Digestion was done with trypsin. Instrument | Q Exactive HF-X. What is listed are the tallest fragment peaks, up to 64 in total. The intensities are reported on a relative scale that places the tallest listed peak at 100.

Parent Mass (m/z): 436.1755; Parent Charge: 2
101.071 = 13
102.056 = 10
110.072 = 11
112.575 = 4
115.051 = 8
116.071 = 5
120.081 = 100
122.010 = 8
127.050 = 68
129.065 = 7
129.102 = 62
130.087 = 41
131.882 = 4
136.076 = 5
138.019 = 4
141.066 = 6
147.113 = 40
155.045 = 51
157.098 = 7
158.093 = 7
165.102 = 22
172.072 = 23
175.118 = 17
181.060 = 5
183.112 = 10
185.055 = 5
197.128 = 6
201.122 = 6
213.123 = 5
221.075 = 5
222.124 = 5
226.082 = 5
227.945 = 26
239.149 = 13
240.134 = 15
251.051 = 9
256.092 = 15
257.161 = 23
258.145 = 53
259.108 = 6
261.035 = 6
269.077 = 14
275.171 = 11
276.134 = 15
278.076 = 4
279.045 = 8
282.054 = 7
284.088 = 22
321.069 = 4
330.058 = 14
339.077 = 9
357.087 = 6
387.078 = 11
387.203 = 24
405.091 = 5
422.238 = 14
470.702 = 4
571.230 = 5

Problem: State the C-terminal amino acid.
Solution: Lysine (K)

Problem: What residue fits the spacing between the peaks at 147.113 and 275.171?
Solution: Spacing 128.058 -> glutamine (Q), residue mass 128.059.

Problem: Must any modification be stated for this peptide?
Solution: Yes - methylthio (MMTS) blocking on C4.

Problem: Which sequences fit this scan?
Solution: GNEC[Methylthio]FQK - probable, 95%

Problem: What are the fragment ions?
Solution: imm Q at 101.071 | imm E at 102.056 | imm F at 120.081 | y1-18 at 129.102 | y1-17 at 130.087 | y1 at 147.113 | b2-17 at 155.045 | b2 at 172.072 | y2-18 at 257.161 | y2-17 at 258.145 | y2 at 275.171 | b3-17 at 284.088 | y3 at 422.238 | y4 at 571.230